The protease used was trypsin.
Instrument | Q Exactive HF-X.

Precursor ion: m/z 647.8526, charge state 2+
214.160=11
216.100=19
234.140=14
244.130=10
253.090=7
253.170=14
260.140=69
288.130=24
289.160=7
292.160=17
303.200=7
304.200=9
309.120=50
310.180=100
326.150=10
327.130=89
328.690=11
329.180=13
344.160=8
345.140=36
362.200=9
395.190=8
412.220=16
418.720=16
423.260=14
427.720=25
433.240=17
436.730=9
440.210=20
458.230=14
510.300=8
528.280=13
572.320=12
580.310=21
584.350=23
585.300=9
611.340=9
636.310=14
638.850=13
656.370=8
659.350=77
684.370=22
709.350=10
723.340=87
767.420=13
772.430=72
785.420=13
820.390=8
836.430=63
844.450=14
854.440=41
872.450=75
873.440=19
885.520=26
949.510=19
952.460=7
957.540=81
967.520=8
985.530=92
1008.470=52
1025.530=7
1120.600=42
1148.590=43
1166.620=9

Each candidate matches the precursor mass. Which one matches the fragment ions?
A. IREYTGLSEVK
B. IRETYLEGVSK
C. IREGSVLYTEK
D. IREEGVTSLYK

Choice D, IREEGVTSLYK. Match counts for b and y ions: 2 for A, 3 for B, 2 for C and 14 for D.

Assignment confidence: 0.99
Marked peaks: {"b2-NH3": 253.170, "y2": 310.180, "y3": 423.260, "b8-H2O++": 427.720, "b8++": 436.730, "y4": 510.300, "b4": 528.280, "b5": 585.300, "y5": 611.340, "precursor-H2O++": 638.850, "a6": 656.370, "b6": 684.370, "y7": 767.420, "b7": 785.420, "a8": 844.450, "b8-H2O": 854.440, "b8": 872.450, "a9": 957.540, "b9-H2O": 967.520, "b9": 985.530, "y9-NH3": 1008.470, "y9": 1025.530, "a10": 1120.600, "b10": 1148.590}